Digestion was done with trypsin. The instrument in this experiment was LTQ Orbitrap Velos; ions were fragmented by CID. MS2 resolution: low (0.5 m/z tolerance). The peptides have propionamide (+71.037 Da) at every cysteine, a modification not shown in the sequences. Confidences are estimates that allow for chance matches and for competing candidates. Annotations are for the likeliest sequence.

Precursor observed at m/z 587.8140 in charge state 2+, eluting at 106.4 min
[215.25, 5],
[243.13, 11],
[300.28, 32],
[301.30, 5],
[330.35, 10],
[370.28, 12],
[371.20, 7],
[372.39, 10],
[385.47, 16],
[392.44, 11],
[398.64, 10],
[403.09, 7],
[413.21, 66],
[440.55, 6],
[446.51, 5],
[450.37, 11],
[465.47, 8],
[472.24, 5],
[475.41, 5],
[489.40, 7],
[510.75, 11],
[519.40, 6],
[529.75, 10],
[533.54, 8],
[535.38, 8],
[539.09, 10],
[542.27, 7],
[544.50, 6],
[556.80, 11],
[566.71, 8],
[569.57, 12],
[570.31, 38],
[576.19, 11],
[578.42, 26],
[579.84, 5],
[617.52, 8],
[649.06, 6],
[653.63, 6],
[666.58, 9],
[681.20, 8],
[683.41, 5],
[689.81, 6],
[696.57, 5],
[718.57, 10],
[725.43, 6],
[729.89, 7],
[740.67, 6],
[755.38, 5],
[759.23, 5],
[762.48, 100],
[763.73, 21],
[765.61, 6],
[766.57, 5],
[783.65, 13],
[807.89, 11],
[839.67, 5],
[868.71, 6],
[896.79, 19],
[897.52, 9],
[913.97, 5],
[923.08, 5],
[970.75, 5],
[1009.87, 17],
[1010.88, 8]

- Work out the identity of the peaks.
    392.44 y3 +ILM[Oxidation]
  578.42 y4 +W
  762.48 y6 +PS
  300.28 b3 +LGE
  413.21 b4 +L
  783.65 b7 +PSW
  896.79 b8 +I
  1009.87 b9 +L
  765.61 b7-H2O
  385.47 a4
  868.71 a8
  1010.88 b9 iso1

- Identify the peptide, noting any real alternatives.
  LGELPSWILM[Oxidation]
Assignment confidence: high